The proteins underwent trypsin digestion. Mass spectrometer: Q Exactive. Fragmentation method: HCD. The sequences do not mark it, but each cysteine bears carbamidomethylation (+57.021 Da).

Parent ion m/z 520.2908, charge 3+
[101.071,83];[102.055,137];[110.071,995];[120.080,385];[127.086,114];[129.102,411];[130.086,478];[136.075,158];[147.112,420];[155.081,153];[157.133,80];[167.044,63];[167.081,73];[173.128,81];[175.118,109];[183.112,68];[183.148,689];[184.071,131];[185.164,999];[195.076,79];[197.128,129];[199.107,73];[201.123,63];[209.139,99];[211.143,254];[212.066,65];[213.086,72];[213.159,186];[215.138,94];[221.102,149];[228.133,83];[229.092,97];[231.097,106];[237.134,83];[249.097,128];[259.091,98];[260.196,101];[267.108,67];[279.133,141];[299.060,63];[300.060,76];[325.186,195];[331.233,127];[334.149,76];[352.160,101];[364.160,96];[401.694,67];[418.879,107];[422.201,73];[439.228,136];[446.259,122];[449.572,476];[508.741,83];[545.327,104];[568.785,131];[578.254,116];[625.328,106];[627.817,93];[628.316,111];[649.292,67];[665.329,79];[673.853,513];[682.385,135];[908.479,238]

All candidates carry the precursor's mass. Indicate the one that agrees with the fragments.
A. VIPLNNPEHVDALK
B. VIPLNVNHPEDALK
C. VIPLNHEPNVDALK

VIPLNNPEHVDALK, listed as A. Matches among the b and y ions: 11 for A, 8 for B and 9 for C.

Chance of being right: 99%
Peak labels:
ion	m/z
Imm-E	102.055
Imm-H	110.071
y1-H2O	129.102
y1-NH3	130.086
y1	147.112
internal IP-CO	183.148
a2	185.164
internal HV-CO	209.139
internal IP	211.143
b2	213.159
internal LN	228.133
internal NN	229.092
internal HV	237.134
internal EH-H2O	249.097
y2	260.196
internal EH	267.108
internal PLN	325.186
y3	331.233
internal HVD	352.160
internal PEH	364.160
internal PLNN	439.228
y4	446.259
y12+++	449.572
y5	545.327
y10++	568.785
internal PEHVD	578.254
y11++	625.328
internal PEHVDA	649.292
y12++	673.853
y6	682.385
y8	908.479